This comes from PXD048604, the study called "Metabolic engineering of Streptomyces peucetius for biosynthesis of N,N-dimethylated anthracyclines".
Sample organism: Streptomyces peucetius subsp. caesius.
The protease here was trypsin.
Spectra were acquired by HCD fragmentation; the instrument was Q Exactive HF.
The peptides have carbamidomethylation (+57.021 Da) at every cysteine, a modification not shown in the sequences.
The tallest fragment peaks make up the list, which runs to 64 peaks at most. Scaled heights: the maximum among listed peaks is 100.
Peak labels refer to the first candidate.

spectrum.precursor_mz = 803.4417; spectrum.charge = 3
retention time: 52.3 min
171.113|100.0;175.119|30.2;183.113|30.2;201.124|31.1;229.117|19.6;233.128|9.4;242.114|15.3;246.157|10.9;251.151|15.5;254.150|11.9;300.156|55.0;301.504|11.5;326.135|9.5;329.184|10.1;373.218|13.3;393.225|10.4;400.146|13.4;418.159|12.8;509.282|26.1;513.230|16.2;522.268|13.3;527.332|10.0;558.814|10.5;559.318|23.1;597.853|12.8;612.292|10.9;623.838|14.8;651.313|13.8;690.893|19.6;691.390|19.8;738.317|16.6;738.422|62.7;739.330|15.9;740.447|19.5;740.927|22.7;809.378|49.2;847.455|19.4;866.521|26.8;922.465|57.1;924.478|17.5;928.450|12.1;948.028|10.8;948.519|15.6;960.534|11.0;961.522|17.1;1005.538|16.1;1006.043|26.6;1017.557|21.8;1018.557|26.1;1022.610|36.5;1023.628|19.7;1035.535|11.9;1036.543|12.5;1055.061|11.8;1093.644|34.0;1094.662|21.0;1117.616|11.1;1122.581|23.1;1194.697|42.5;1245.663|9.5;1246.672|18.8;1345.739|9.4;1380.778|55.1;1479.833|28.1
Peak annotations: [(171.113, "b2"), (175.119, "y1"), (201.124, "EV-CO internal"), (229.117, "EV internal"), (246.157, "y2"), (300.156, "b3"), (329.184, "NTI internal"), (418.159, "DSNT internal"), (527.332, "y5"), (597.853, "y12++"), (690.893, "y13++"), (691.390, "y13++ M+1"), (738.422, "y7"), (866.521, "y8"), (948.028, "y18++"), (1005.538, "y19++"), (1006.043, "y19++ M+1"), (1022.610, "y10"), (1093.644, "y11"), (1194.697, "y12"), (1380.778, "y13"), (1479.833, "y14")]
Likeliest peptide: GLEVDSNTIVWTAGVKPNPALAR
ID confidence: 0.99
Calculated monoisotopic mass: 2407.2860 Da
Precursor mass error: +7.2 ppm
Explained intensity: 48%
Backbone bonds with an ion: 14 of 22
Species: Streptomyces peucetius
Termini: one end was not made by the enzyme